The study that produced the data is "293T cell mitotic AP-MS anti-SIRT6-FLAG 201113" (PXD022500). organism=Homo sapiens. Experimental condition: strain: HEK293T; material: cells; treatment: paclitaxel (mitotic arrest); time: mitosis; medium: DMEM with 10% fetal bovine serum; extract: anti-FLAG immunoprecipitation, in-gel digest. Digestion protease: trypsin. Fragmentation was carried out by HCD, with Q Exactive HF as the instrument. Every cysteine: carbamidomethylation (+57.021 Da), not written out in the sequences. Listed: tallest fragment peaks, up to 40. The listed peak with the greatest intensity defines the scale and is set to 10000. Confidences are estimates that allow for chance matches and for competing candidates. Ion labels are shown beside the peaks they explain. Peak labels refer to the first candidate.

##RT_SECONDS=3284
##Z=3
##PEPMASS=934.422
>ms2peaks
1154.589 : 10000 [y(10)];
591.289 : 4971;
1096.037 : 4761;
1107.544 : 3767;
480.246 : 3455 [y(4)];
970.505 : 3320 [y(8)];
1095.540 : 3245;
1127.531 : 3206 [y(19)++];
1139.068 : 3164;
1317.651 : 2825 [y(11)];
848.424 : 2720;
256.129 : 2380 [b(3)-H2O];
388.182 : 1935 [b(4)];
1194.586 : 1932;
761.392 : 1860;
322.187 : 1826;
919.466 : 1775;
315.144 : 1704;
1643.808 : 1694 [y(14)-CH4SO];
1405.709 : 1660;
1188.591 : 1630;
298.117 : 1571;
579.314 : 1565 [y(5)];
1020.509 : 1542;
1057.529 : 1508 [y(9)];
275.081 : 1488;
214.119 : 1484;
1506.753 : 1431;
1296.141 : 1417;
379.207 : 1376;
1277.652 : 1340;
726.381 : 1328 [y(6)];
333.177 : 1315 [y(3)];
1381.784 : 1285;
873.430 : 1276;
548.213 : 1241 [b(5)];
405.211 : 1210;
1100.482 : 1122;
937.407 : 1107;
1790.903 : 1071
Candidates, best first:
1) SSVNCPFSSQDM(+15.99)KYPSPFFVFGEK: 90%
Elemental formula: C127H181N29O39S2 | Cleavages seen: 10 of 23 | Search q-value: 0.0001 | Protein match: ATP-dependent RNA helicase A (DHX9, Q08211)